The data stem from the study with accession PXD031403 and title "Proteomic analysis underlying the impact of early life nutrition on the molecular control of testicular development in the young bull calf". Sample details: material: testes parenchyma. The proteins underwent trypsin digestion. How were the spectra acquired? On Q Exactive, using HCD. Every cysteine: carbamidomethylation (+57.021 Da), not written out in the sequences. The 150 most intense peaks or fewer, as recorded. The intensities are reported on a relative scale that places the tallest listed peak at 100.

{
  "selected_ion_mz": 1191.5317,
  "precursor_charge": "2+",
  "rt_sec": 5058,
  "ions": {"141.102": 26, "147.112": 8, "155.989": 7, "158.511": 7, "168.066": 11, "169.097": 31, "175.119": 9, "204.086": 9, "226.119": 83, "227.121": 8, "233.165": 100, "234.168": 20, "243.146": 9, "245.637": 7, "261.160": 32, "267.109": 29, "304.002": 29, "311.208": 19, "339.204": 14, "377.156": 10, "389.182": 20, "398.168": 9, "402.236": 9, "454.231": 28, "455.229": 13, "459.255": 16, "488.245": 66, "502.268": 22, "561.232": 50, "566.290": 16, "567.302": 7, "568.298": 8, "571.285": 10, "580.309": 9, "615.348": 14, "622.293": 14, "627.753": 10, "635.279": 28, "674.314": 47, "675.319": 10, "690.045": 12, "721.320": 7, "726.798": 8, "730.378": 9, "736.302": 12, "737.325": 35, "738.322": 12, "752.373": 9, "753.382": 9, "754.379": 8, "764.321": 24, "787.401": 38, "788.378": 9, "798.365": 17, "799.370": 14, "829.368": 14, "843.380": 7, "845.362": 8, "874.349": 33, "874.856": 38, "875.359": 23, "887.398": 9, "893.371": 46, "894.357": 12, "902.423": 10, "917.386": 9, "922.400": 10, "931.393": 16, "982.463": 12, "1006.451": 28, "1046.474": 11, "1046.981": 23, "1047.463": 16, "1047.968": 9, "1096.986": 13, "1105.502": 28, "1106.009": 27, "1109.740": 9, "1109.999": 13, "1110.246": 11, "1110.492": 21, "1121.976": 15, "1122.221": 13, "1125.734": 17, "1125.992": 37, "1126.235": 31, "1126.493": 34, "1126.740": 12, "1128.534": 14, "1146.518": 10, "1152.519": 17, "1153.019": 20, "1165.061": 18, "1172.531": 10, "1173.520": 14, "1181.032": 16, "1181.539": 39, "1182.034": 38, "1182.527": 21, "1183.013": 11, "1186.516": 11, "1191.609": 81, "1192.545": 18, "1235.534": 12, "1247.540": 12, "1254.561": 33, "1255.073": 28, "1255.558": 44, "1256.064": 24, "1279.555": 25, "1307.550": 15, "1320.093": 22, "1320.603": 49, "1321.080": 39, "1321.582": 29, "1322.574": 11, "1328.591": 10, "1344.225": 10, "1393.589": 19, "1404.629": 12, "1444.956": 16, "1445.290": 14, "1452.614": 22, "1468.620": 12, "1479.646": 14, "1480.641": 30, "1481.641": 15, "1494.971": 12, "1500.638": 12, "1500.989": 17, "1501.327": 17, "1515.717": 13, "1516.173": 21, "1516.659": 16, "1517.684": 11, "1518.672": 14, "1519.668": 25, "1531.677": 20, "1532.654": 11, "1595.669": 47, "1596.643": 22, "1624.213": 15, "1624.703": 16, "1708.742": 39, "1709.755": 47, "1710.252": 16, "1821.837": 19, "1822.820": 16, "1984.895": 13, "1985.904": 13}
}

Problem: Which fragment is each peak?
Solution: [(175.119, "y1"), (488.245, "y4"), (635.279, "y5"), (764.321, "y6"), (893.371, "y7"), (1006.451, "y8"), (1279.555, "y10"), (1393.589, "y11"), (1480.641, "y12"), (1595.669, "y13"), (1708.742, "y14"), (1821.837, "y15"), (1984.895, "y16"), (1105.502, "y18++"), (398.168, "b4"), (561.232, "b5"), (674.314, "b6"), (787.401, "b7"), (902.423, "b8"), (571.285, "y5-CH4SO"), (829.368, "y7-CH4SO"), (1128.534, "y9-CH4SO"), (1096.986, "y18-NH3++"), (1172.531, "b11-H2O"), (1173.520, "b11-NH3"), (1183.013, "prec-NH3++"), (389.182, "int(PQY)"), (502.268, "int(PQYL)"), (615.348, "int(PQYLL)"), (730.378, "int(PQYLLD)"), (675.319, "b6 isotope"), (1106.009, "y18++ isotope"), (1481.641, "y12 isotope"), (1709.755, "y14 isotope"), (1985.904, "y16 isotope")]

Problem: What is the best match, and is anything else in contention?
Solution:
- GDPQYLLDSNSWIEEM(ox)PSER (confidence 99%)

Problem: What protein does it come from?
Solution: Complement C4 (C4, P01030), residues 1694 to 1713 (shared; other genes: 1).

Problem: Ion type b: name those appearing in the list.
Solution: b4, b5, b6, b7 and b8.